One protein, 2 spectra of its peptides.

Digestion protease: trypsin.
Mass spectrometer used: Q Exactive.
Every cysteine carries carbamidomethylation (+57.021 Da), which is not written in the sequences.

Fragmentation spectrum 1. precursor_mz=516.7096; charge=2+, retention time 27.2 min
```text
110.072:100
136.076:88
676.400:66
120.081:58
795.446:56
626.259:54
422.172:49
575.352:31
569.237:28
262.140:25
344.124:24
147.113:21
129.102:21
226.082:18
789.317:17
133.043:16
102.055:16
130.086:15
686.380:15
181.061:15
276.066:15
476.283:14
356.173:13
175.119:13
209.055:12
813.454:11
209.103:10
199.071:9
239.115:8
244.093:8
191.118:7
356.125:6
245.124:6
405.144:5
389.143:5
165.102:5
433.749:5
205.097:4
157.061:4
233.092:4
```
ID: ENYGFCDK - confident, 99%
Matched peaks: 147.113 y1 | 262.140 y2 | 422.172 y3 | 569.237 y4 | 626.259 y5 | 789.317 y6 | 244.093 b2 | 129.102 y1-18 | 130.086 y1-17 | 405.144 y3-17 | 226.082 b2-18 | 389.143 b3-18 | 102.055 a1 | 205.097 int GF | 276.066 int CD | 120.081 immonium F | 133.043 immonium C(cam) | 136.076 immonium Y
Likely co-fragmented peptide: FAHTVITSR (2+, m/z 516.29): 175.119 y1 | 356.173 b3 | 476.283 y4 | 575.352 y5 | 676.400 y6 | 813.454 y7

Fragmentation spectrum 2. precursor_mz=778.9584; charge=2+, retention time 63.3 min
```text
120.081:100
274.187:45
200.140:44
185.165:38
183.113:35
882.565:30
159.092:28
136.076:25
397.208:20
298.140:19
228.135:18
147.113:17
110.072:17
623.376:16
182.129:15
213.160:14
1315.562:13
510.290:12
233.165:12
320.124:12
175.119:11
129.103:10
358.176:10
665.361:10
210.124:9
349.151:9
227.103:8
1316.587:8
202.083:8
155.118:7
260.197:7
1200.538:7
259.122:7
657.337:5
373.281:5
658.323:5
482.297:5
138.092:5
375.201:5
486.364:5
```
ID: QVFSNVPEAVLLLK - confident, 99%
Matched peaks: 147.113 y1 | 260.197 y2 | 373.281 y3 | 486.364 y4 | 882.565 y8 | 228.135 b2 | 375.201 b3 | 129.103 y1-18 | 210.124 b2-18 | 358.176 b3-17 | 657.337 b6-18 | 658.323 b6-17 | 200.140 a2 | 298.140 int PEA | 349.151 int FSN | 397.208 int VPEA | 510.290 int PEAVL | 623.376 int PEAVLL | 120.081 immonium F

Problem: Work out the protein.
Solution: Polyketide cyclase (TPE_2804, S6A5D4, Treponema pedis).

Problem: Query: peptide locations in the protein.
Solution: ENYGFCDK (67-74), QVFSNVPEAVLLLK (119-132).

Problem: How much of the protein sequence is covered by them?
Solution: Residues covered: 22; residues in the protein: 137; coverage: 16%.